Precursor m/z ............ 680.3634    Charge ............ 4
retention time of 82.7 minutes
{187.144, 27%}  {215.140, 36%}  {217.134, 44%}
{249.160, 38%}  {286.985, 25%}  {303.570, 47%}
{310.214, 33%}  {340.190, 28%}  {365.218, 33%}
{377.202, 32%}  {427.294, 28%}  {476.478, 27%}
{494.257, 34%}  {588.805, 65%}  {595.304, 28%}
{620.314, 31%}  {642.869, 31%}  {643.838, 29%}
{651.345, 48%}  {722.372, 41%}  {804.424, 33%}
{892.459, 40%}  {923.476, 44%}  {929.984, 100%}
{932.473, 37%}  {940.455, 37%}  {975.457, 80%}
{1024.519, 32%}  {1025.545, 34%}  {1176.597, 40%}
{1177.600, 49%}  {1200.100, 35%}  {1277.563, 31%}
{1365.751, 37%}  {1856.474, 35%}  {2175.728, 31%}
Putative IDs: {"LTLVC[Propionamide]STAPGPLELDLTGDLESFKK": 0.90}
Modifications: propionamide on C5
Intensity explained: 31%
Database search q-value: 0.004
Protein match: Rho GDP-dissociation inhibitor 1 (ARHGDIA, P19803)
Position in protein: 75-99
Observed mass: 2717.424 Da
Residues whose order the peaks leave open: L1-T2, L3-V4, C5-A8, P9-P11, L12-E13, L14-L16, G18-K25
Assigned peaks: [(929.984, "y17++"), (923.476, "y8+"), (1365.751, "y12+"), (215.140, "b2+"), (494.257, "internal PGPLE"), (365.218, "internal PGPL"), (804.424, "y14++"), (310.214, "b3-H2O+"), (1024.519, "y9+"), (427.294, "b4+"), (187.144, "a2+")]

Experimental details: Species: Bos taurus. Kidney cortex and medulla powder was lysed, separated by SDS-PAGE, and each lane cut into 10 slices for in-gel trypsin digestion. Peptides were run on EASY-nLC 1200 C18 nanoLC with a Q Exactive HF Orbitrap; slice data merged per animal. The digestion used trypsin. The mass spectrometer used for acquisition was Q Exactive HF.